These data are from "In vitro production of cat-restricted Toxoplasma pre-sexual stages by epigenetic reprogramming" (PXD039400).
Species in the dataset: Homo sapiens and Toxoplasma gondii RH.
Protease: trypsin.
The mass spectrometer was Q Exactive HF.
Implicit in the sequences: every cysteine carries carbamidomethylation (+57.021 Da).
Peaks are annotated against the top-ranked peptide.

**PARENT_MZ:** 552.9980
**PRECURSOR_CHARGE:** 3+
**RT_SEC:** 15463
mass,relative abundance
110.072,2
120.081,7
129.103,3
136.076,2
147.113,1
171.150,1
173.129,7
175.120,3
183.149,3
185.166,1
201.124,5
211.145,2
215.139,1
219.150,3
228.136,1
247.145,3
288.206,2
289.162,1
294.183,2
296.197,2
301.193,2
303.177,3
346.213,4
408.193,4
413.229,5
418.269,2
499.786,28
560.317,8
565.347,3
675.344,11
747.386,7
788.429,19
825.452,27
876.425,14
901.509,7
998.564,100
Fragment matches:
- y1 +R, 175.120
- y2 +Q, 303.177
- y4 +KE, 560.317
- y5 +D, 675.344
- y6 +L, 788.429
- y7 +L, 901.509
- y8 +P, 998.564
- y8^2+, 499.786
- b2 +SL, 201.124
- a2, 173.129
- internal LP-CO, 183.149
- internal LP, 211.145
- internal VF-CO, 219.150
- internal VF, 247.145
- internal VVF, 346.213
- Imm-F, 120.081
Possible peptides:
  SLVVFLPLLDKEQR: 99%
Formula: C77H129N19O21 | Share of listed intensity explained: 71%